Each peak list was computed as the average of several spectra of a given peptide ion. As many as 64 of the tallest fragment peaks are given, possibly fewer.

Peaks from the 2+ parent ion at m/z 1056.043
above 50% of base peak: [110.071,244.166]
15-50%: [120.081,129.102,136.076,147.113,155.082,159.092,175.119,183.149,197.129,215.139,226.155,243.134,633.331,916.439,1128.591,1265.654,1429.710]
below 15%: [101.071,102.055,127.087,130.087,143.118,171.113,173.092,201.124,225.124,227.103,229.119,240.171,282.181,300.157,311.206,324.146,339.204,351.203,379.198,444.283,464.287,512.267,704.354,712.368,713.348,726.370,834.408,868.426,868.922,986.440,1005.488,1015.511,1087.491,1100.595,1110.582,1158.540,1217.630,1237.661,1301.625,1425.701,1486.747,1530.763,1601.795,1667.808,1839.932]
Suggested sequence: EIGPLATPDVLHWTDSLPK, carrying a sodium ion in place of a proton (+21.982 Da) at an undetermined site
Confidence: secure, 99%
Also possible: none
Protein: Acetyl-coenzyme A synthetase (acs, P27550)
Annotation:
102.055 a1
110.071 imm(H)
127.087 int. GP-28
129.102 y1-18
130.087 y1-17
143.118 int. IG-28
147.113 y1
155.082 int. GP
159.092 imm(W)
171.113 int. IG
173.092 int. AT
201.124 int. SL
215.139 a2
225.124 b2-18
226.155 y2-18
243.134 b2
244.166 y2
282.181 int. PLA
300.157 b3
324.146 int. HW
339.204 int. GPLA
379.198 b4-18
444.283 y4
633.331 b12^2
726.370 b13^2
834.408 b15^2
868.922 b16-18^2
916.439 b9
1015.511 b10
1100.595 a11
1110.582 b11-18
1128.591 b11
1237.661 a12
1265.654 b12
1429.710 y12
1530.763 y13
1601.795 y14
1667.808 b15

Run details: Sampled organism(s): Escherichia coli. Acquired with HCD fragmentation.